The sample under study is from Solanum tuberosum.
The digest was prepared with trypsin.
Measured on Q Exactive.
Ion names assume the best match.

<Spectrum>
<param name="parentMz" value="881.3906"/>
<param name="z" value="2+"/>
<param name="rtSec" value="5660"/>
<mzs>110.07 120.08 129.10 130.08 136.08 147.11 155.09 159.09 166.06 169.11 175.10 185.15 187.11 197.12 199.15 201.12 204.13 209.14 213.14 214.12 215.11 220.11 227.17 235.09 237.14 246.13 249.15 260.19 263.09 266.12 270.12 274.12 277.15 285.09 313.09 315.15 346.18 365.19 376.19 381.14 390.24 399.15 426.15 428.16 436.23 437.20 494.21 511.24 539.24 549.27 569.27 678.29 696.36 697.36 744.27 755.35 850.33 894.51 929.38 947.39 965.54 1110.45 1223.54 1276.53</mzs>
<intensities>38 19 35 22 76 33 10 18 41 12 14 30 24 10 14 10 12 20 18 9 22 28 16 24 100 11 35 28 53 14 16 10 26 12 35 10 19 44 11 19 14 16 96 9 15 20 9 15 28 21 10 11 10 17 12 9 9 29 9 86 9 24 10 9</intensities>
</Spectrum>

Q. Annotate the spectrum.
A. y1 +K = 147.11; y2 +G = 204.13; y6 = 678.29; y8 +GD = 850.33; y9 +P = 947.39; y10 +Y = 1110.45; y11 +L = 1223.54; b2 +IC(mmts) = 263.09; b3 +Y = 426.15; b4 +I = 539.24; y2-NH3 = 187.11; y9-H2O = 929.38; a2 = 235.09; a4 = 511.24; YIL internal = 390.24; imm(Y) = 136.08

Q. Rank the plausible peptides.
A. IC(mmts)YILYPGDESEEGK (high)